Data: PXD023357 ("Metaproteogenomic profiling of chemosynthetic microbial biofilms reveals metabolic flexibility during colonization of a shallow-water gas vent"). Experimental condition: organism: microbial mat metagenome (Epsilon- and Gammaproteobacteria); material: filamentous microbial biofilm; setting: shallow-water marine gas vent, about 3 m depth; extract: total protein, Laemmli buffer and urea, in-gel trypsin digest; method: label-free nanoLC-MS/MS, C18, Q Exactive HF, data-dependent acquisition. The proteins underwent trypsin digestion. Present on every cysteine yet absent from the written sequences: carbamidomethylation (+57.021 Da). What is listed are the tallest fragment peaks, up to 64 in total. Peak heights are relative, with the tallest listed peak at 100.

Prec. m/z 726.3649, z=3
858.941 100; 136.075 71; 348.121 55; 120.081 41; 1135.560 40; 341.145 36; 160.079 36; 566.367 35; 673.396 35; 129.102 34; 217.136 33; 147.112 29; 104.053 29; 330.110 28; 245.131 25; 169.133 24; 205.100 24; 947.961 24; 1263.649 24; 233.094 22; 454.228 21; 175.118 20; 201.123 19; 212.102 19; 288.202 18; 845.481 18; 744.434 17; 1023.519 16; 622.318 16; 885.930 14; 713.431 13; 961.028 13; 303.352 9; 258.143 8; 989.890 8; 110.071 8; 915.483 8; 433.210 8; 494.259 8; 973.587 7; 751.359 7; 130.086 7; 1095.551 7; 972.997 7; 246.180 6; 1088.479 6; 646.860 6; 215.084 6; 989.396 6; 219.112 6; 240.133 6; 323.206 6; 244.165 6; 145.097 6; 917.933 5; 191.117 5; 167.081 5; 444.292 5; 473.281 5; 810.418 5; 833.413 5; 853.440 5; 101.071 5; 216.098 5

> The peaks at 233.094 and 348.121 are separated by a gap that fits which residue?
Between the peaks lies a gap of 115.027, matching aspartate (D), for which the residue mass is 115.027.

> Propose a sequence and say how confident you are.
1. MTDIPNELKGDVIEQAFEK - confident, 99%

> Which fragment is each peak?
y1 147.11
y4 494.26
y5 622.32
y6 751.36
y10 1135.56
y11 1263.65
y14^2 810.42
y15^2 858.94
y16^2 915.48
y17^2 973.00
y18^2 1023.52
b2 233.09
b3 348.12
y1-18 129.10
y1-17 130.09
y2-18 258.14
b2-18 215.08
b3-18 330.11
b15-18^2 833.41
a2 205.10
internal AF-28 191.12
internal PN 212.10
internal AF 219.11
internal PNE 341.15
internal IPNE 454.23
immonium Q 101.07
immonium M 104.05
immonium F 120.08

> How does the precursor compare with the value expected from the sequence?
The calculated value is m/z 726.3647, and the resulting error is +0.3 ppm.

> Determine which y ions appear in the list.
y1, y4, y5, y6, y10, y11, y14, y15, y16, y17 and y18.

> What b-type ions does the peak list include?
b2 and b3.